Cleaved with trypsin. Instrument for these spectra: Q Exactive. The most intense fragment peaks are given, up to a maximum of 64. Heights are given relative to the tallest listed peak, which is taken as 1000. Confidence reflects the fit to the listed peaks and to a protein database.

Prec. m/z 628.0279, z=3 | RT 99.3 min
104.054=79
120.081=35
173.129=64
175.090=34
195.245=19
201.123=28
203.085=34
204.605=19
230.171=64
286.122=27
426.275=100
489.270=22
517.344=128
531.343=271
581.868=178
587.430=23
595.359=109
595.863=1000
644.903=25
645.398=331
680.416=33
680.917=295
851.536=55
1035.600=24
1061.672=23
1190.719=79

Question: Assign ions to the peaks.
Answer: 587.430 (b1 +[+229.1629]-K[+229.1629]), 851.536 (b3 +YT), 426.275 (b3^2), 1061.672 (b5 +PL), 531.343 (b5^2), 1190.719 (b6 +E), 595.863 (b6^2), 645.398 (b7^2 +V), 680.917 (b8^2 +A), 201.123 (y2-18), 175.090 (int AM-28), 203.085 (int AM), 104.054 (immonium M), 230.171 (cleaved tag)

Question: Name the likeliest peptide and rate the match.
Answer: [+229.1629]-K[+229.1629]YTPLEVAMATVT
How sure: secure, 99%
Also possible: none close

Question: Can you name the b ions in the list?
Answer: b1, b3, b5, b6, b7 and b8.

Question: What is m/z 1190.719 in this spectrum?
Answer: The peak at m/z 1190.719 is assigned to b6, which represents the first 6 residues (KYTPLE), charge 1+.

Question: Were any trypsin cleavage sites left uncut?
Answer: The enzyme failed to cut after K1, giving a count of 1.